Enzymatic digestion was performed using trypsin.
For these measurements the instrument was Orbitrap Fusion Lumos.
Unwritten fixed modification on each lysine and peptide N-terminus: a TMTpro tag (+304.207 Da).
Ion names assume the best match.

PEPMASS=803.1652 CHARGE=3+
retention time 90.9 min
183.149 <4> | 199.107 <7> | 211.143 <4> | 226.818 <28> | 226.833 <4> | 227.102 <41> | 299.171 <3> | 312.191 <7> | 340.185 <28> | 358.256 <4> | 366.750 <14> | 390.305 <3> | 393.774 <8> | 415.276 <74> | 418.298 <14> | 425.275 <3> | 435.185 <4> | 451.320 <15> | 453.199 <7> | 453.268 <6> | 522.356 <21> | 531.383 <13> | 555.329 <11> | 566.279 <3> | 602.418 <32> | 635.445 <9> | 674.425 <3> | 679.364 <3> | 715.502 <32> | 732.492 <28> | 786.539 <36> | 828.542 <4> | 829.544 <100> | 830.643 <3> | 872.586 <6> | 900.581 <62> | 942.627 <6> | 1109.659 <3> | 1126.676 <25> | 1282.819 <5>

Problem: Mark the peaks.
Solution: 451.320 is y1+ +K, 522.356 is y2+ +A, 635.445 is y3+ +L, 732.492 is y4+ +P, 366.750 is y4++, 829.544 is y5+ +P, 415.276 is y5++, 942.627 is y6+ +L, 418.298 is b1+ +I, 531.383 is b2+ +L, 602.418 is b3+ +A, 715.502 is b4+ +L, 786.539 is b5+ +A, 900.581 is b6+ +N, 1126.676 is b8+ +PE, 1109.659 is b8-NH3+, 390.305 is a1+, 872.586 is a6+, 183.149 is internal-LP-CO, 199.107 is internal-PE-CO, 211.143 is internal-LP, 227.102 is internal-PE, 299.171 is internal-LAN, 340.185 is internal-PEI, 453.199 is internal-PEPE, 453.268 is internal-PEIL, 566.279 is internal-PEPEI, 679.364 is internal-PEPEIL

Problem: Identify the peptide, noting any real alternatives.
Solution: ILALANPEPEILPPLAK, 99%